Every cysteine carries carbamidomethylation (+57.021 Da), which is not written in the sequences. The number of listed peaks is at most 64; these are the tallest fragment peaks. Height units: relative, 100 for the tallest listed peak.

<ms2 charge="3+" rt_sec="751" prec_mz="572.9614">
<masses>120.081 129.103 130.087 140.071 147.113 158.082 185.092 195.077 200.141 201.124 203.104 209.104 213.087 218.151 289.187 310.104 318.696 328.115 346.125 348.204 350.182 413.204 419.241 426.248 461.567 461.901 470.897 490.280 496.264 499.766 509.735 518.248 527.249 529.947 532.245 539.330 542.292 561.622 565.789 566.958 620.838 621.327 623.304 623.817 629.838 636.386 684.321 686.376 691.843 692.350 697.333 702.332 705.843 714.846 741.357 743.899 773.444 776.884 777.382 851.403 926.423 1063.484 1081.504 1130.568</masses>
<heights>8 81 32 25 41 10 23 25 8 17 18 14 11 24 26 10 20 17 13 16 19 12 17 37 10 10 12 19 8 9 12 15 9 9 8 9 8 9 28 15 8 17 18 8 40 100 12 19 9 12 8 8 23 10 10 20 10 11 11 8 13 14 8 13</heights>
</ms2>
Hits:
1) ETDIKDQNHPIHAAK | confident
Molecular formula: C73H117N23O25
Calculated monoisotopic mass: 1715.8591 Da
Precursor mass error: +1.9 ppm
Share of listed intensity explained: 75%
Bond coverage: 13 of 14
Annotated peaks: 129.10 y1-H2O | 130.09 y1-NH3 | 147.11 y1 | 200.14 y2-H2O | 201.12 y2-NH3 | 203.10 a2 | 209.10 internal HA | 213.09 b2-H2O | 218.15 y2 | 289.19 y3 | 318.70 y6++ | 328.12 b3-H2O | 346.13 b3 | 348.20 internal HPI | 419.24 internal PIHA | 426.25 y4 | 490.28 internal PIHAA | 496.26 y13+++ | 499.77 y9-NH3++ | 529.95 y14+++ | 532.25 b9-H2O++ | 539.33 y5 | 565.79 y10++ | 566.96 p-H2O+++ | 620.84 y11-H2O++ | 621.33 y11-NH3++ | 629.84 y11++ | 636.39 y6 | 684.32 b6-H2O | 686.38 y12++ | 702.33 b6 | 705.84 b12-H2O++ | 714.85 b12++ | 741.36 b13-H2O++ | 743.90 y13++ | 773.44 y7 | 776.88 b14-H2O++ | 777.38 b14-H2O++ 13C | 926.42 b8-H2O | 1063.48 b9-H2O | 1081.50 b9 | 1130.57 y10

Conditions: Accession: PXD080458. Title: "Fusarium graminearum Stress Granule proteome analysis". The sample was taken from Fusarium graminearum. Conditions of this sample: extract: stress granule-enriched fraction. Proteolysis was carried out with trypsin. Instrument: Q Exactive.